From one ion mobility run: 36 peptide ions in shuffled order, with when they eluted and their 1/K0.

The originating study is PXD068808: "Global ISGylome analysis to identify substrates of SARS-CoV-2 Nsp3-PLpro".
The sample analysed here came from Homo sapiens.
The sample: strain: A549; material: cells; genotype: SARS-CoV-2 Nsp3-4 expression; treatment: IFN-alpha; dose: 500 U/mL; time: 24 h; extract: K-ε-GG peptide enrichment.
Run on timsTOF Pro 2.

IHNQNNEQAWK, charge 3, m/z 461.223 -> 1/K0 0.725, RT 17.5 min
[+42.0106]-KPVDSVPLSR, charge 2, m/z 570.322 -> 1/K0 0.859, RT 36.6 min
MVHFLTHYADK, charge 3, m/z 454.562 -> 1/K0 0.750, RT 27.1 min
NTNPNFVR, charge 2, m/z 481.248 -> 1/K0 0.792, RT 21.8 min
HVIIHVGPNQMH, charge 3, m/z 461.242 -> 1/K0 0.767, RT 24.3 min
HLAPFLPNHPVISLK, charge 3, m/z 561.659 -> 1/K0 0.841, RT 37.0 min
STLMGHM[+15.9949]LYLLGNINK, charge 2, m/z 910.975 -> 1/K0 1.119, RT 41.6 min
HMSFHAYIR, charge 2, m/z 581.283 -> 1/K0 0.878, RT 25.6 min
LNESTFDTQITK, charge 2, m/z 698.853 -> 1/K0 0.934, RT 29.8 min
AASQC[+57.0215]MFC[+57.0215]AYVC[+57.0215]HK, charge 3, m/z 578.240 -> 1/K0 0.808, RT 31.1 min
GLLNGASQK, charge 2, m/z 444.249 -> 1/K0 0.765, RT 22.0 min
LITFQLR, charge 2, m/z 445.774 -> 1/K0 0.787, RT 37.6 min
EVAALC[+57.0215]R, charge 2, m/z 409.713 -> 1/K0 0.737, RT 21.2 min
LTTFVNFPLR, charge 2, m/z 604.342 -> 1/K0 0.876, RT 43.1 min
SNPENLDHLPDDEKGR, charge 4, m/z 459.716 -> 1/K0 0.746, RT 23.2 min
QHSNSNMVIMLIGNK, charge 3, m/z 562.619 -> 1/K0 0.819, RT 37.8 min
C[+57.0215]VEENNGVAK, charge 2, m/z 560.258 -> 1/K0 0.826, RT 15.4 min
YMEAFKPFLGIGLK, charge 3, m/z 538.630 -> 1/K0 0.852, RT 45.1 min
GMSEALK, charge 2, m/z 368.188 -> 1/K0 0.703, RT 20.2 min
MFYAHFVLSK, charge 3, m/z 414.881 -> 1/K0 0.769, RT 36.1 min
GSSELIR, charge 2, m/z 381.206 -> 1/K0 0.714, RT 20.9 min
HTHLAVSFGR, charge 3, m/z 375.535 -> 1/K0 0.744, RT 23.9 min
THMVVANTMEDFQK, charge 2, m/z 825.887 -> 1/K0 1.022, RT 30.0 min
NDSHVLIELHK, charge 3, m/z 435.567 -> 1/K0 0.710, RT 25.9 min
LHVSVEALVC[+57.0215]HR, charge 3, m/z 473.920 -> 1/K0 0.788, RT 31.8 min
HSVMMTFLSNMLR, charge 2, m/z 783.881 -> 1/K0 1.038, RT 48.6 min
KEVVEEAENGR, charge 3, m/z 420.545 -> 1/K0 0.715, RT 16.7 min
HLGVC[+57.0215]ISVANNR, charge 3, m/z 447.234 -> 1/K0 0.759, RT 27.2 min
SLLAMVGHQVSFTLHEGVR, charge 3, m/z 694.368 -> 1/K0 0.927, RT 42.7 min
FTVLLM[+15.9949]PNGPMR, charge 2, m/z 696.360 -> 1/K0 0.929, RT 38.8 min
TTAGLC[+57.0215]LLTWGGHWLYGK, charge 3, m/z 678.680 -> 1/K0 0.917, RT 48.8 min
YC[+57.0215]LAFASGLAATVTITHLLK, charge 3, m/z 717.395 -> 1/K0 1.042, RT 53.1 min
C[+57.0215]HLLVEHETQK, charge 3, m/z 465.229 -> 1/K0 0.760, RT 18.6 min
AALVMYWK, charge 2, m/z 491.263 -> 1/K0 0.799, RT 38.2 min
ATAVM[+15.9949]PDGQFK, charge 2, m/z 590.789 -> 1/K0 0.849, RT 23.4 min
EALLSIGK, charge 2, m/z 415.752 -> 1/K0 0.758, RT 31.5 min